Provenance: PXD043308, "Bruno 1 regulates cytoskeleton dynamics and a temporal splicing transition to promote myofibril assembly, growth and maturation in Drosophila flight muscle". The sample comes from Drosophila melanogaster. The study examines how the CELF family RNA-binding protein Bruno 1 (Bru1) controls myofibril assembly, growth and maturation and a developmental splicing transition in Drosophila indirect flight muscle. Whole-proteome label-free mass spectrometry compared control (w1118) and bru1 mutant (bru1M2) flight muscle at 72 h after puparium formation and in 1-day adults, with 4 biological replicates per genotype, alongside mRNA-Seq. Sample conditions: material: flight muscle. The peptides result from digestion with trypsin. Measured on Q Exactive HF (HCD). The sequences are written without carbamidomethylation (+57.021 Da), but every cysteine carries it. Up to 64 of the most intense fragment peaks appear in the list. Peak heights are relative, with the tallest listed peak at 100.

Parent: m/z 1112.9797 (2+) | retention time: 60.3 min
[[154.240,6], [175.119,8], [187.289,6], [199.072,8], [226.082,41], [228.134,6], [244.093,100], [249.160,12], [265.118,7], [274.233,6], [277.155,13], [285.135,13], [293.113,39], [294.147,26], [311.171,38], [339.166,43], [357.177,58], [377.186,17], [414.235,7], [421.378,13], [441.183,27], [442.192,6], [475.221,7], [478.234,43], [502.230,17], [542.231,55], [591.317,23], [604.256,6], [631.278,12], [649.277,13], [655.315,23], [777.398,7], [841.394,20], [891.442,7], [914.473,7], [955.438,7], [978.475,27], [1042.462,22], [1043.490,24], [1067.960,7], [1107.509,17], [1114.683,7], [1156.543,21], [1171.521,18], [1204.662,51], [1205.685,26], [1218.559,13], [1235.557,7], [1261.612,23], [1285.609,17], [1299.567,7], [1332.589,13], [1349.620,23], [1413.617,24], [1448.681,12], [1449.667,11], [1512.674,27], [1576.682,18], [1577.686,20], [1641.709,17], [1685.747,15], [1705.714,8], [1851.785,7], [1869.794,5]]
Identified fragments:
ion	m/z
b2-H2O	226.082
int. NI	228.134
b2	244.093
int. IY-CO	249.160
int. YE-CO	265.118
int. IY	277.155
int. YE	293.113
y2	294.147
b3-H2O	339.166
b3	357.177
y3-CH4SO	377.186
y3	441.183
y4-CH4SO	478.234
b4-H2O	502.230
y4	542.231
y5-CH4SO	591.317
b5-H2O	631.278
b5	649.277
y5	655.315
y6-CH4SO	777.398
y6	841.394
y7-CH4SO	891.442
y7	955.438
y8-CH4SO	978.475
y8	1042.462
y9-CH4SO	1107.509
y9	1171.521
y10	1299.567
y11-CH4SO	1349.620
y11	1413.617
y12-CH4SO	1512.674
y12	1576.682
y12 13C	1577.686
y13	1705.714
Proposed sequence: ENIYEYNQESNWLTM(ox)M(ox)K (0.99)
Mods: oxidation on M15 and oxidation on M16; Calculated mass: 2223.9453 Da; Explained intensity: 67%; Bonds covered: 14 of 16; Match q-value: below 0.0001; Protein's organism: Drosophila melanogaster; Neutral mass: 2223.945 Da; Order taken from the database: E1-N2, M16-K17